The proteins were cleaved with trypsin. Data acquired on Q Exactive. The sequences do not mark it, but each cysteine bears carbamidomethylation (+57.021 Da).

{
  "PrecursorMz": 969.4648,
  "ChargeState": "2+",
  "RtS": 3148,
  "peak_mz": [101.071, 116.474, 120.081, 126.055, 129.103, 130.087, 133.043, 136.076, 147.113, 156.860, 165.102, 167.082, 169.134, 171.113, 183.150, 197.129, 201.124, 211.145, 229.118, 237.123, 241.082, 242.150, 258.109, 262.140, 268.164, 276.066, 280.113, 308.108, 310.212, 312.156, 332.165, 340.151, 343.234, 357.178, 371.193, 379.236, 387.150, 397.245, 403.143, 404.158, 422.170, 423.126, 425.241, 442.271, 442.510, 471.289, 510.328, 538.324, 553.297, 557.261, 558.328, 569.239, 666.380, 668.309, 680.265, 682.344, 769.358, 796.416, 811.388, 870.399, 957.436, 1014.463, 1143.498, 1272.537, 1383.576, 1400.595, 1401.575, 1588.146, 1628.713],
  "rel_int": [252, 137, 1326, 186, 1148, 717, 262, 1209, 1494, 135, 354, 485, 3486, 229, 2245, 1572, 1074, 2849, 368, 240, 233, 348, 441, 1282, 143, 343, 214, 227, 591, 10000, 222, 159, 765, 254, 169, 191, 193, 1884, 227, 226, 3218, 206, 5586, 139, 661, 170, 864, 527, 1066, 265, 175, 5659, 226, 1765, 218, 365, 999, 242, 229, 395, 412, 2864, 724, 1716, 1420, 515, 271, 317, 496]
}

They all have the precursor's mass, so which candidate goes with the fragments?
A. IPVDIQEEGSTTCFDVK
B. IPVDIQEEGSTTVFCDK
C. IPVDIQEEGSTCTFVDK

Option B: IPVDIQEEGSTTVFCDK.

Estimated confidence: 99%
Ion assignments: 312.156: PVD internal | 569.239: y4 | 425.241: b4 | 169.134: PV-CO internal | 422.170: y3 | 1014.463: y9 | 211.145: b2 | 183.150: a2 | 397.245: a4 | 668.309: y5 | 1272.537: y11 | 197.129: PV internal | 147.113: y1 | 1383.576: y12-NH3 | 120.081: F immonium | 262.140: y2 | 129.103: y1-H2O | 201.124: TV internal | 553.297: PVDIQ internal | 769.358: y6 | 510.328: a5 | 1143.498: y10 | 130.087: y1-NH3 | 310.212: b3 | 538.324: b5 | 1400.595: y12 | 1628.713: y14 | 258.109: QE internal | 957.436: y8 | 870.399: y7 | 229.118: DI internal | 682.344: PVDIQE internal | 242.150: IQ internal | 276.066: CD internal | 133.043: C(cam) immonium | 357.178: DIQ internal | 101.071: Q immonium | 308.108: FC internal | 403.143: EEGS internal | 666.380: b6 | 404.158: y3-H2O | 280.113: FC-CO internal | 387.150: QEE internal | 371.193: IQE internal